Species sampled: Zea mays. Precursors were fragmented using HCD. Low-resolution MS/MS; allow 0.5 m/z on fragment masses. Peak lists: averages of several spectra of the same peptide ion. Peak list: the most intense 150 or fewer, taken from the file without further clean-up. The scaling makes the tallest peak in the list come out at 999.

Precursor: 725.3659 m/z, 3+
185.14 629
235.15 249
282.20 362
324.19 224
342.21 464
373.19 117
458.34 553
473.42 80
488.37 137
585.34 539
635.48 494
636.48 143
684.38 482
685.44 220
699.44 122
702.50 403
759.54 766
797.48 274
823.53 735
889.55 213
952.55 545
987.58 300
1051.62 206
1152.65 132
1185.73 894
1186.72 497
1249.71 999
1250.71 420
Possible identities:
- DPENEVIKPTVEGMISIM[Oxidation]R (prob. 85%)
- DPENEVIKPTVEGM[Oxidation]ISIMR (prob. 15%)
PTMs: oxidation on M18 | Elemental formula: C92H156N24O32S2 | Order not fixed by the main ion series: D1-E3, N4-E5, G13-M14, I15-R19
Fragment ions (first sequence): 185.14 a2 | 324.19 b3-H2O | 342.21 b3 | 585.34 b5 | 635.48 y5 | 636.48 y5 isotope | 684.38 b6 | 685.44 b6 isotope | 797.48 b7 | 823.53 y7 | 952.55 y8 | 1051.62 y9 | 1152.65 y10 | 1249.71 y11 | 1250.71 y11 isotope